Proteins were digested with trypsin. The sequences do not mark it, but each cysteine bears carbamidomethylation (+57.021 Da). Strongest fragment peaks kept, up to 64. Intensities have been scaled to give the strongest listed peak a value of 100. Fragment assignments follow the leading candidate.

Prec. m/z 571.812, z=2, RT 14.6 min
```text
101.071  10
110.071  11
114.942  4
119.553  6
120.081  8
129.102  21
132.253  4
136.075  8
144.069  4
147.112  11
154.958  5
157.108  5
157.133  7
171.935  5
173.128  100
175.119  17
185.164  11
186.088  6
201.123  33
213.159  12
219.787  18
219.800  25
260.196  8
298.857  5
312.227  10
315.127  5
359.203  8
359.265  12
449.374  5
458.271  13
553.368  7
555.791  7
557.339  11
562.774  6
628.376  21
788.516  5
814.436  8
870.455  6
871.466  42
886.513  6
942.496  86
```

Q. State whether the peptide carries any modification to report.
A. Modifications to report: none.

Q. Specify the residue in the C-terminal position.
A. R, arginine.

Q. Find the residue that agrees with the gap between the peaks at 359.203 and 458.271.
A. The match is valine (V): gap 99.068, residue mass 99.068.

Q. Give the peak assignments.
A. {"y1": 175.12, "y3": 359.20, "y4": 458.27, "y5": 557.34, "y6": 628.38, "y8": 814.44, "y10": 942.50, "b2": 201.12, "y1-H2O": 157.11, "a2": 173.13, "internal-AGG": 186.09, "internal-AGGE": 315.13}

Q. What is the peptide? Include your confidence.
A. TVAGGEAVVSPR (0.99)

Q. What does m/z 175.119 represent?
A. The ion at m/z 175.119 is y1, corresponding to the last residue (R), charge 1+.

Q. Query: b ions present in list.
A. b2.

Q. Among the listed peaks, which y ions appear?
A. y1, y3, y4, y5, y6, y8 and y10.